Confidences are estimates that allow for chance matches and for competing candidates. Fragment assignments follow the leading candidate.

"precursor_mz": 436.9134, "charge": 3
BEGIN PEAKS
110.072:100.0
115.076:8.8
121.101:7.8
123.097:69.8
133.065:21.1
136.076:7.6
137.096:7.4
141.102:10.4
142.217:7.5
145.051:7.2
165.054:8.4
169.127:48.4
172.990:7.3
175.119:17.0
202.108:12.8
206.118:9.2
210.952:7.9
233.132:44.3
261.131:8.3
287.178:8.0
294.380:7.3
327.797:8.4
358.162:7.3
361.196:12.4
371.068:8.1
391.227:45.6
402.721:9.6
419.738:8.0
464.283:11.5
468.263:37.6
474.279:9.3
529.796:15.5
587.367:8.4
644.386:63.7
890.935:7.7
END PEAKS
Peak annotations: y1 (175.12) | y2 (361.20) | y3 (474.28) | y4 (587.37) | y5 (644.39) | y6²⁺ (391.23) | y7²⁺ (419.74) | y8²⁺ (468.26) | b2 (261.13) | b5-CH4SO (464.28) | a2 (233.13) | immonium H (110.07)
Proposed sequence: M(+15.99)ILPGHGLIWR (firm)
Elemental formula: C61H97N17O13S
Calculated monoisotopic mass: 1307.7172 Da
Matched intensity: 54%
Cleavages seen: 9 of 10
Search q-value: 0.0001
From protein: Flavoprotein (PF0751, Q8U2S9)
Taxon: Pyrococcus furiosus

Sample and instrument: The sample originates from Pyrococcus furiosus. Structure-function study of archaeal RNA polymerase and Spt4/5 in Pyrococcus furiosus. Affinity purification-mass spectrometry compared His-tagged RNA polymerase (rpoD-tagged strain) pulldowns with a His-tag-only control strain to identify interacting proteins, four replicates each. Sample conditions: material: His-tag affinity eluate from cell lysate; genotype: His-tagged rpoD (RNA polymerase subunit D); treatment: pulldown bait: His-tagged RNA polymerase; time: 12 hours growth; medium: half-strength SME with yeast extract, peptone, pyruvate; setting: 95 °C, anaerobic. Protease: trypsin. Instrument: Q Exactive HF.